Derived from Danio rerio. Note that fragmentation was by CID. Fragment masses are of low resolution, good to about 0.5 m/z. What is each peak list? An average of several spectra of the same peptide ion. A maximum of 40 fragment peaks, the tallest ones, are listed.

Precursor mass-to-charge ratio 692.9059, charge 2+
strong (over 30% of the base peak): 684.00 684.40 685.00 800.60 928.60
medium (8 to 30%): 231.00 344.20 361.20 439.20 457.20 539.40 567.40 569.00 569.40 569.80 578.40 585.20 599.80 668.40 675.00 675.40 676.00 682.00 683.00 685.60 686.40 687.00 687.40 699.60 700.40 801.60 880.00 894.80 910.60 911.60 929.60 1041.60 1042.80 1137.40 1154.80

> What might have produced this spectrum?
TEILQTPIQLTK
Assignment confidence: secure, 99%
Could also be: -

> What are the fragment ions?
  231.00 b2
  344.20 b3
  361.20 y3
  439.20 b4-H2O
  457.20 b4
  567.40 b5-H2O
  585.20 b5
  668.40 b6-H2O
  684.00 prec-H2O^2
  699.60 y6
  800.60 y7
  801.60 y7 M+1
  910.60 y8-H2O
  911.60 y8-NH3
  928.60 y8
  929.60 y8 M+1
  1041.60 y9
  1154.80 y10

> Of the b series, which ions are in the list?
b2, b3, b4 and b5.

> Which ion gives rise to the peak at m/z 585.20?
What appears at m/z 585.20 is b5, namely the first 5 residues (TEILQ), charge 1+.

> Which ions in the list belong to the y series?
y3, y6, y7, y8, y9 and y10.